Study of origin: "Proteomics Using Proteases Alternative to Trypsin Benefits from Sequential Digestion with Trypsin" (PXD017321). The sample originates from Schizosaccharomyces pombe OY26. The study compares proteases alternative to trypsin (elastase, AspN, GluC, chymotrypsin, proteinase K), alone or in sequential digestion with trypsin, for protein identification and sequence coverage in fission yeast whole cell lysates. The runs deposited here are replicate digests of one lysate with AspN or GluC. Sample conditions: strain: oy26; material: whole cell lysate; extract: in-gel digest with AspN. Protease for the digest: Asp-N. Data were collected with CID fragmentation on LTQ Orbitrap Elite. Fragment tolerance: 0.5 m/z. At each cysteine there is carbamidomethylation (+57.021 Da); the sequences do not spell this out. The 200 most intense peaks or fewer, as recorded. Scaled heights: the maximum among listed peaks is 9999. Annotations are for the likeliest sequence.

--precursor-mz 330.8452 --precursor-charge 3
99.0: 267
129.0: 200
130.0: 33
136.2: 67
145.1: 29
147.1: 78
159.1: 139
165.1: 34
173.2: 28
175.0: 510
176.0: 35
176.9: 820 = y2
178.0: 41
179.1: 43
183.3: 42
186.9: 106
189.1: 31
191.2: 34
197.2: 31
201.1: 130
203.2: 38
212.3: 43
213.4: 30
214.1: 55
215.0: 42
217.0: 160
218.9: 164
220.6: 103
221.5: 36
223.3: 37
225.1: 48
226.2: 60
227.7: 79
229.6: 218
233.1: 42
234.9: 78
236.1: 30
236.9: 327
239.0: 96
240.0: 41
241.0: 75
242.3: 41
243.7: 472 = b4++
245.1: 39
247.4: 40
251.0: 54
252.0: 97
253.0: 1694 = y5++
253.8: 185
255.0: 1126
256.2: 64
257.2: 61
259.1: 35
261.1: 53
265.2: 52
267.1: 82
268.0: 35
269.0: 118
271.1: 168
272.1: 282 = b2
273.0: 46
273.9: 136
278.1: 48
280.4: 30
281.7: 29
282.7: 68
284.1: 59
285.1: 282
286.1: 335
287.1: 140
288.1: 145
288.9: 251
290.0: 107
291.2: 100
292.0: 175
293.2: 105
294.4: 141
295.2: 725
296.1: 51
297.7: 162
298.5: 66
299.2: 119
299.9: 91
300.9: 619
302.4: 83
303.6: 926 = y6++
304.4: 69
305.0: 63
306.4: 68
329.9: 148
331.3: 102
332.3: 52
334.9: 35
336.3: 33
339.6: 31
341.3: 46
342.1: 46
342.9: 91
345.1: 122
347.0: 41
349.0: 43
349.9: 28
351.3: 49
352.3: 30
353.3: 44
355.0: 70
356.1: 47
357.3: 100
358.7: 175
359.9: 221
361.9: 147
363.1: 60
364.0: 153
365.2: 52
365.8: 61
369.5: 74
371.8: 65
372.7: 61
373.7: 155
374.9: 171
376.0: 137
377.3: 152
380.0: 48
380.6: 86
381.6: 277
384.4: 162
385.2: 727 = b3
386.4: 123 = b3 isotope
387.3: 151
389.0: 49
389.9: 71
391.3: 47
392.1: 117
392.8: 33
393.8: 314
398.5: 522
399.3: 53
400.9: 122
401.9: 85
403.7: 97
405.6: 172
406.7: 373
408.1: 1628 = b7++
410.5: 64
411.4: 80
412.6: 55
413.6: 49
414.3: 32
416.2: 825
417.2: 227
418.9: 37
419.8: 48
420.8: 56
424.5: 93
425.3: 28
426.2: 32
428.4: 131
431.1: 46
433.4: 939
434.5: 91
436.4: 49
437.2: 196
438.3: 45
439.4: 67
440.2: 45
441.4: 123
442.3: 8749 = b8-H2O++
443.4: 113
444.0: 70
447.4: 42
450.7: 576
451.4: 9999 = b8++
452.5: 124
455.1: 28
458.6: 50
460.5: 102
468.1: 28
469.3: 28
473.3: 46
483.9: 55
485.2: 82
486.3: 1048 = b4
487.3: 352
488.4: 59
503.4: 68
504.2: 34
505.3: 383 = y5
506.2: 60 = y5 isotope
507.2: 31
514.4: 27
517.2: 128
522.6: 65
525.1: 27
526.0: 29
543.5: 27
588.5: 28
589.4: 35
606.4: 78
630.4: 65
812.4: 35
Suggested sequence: DRITKEASA
Estimated confidence: 0.99
PTMs: none | Chemical formula: C40H71N13O16 | Monoisotopic mass: 989.5142 Da | Precursor mass error: -0.4 ppm | Share of listed intensity explained: 55% | Cleavages seen: 5 of 8 | Organism: Schizosaccharomyces pombe | Residues whose order the peaks leave open: D1-R2, K5-A7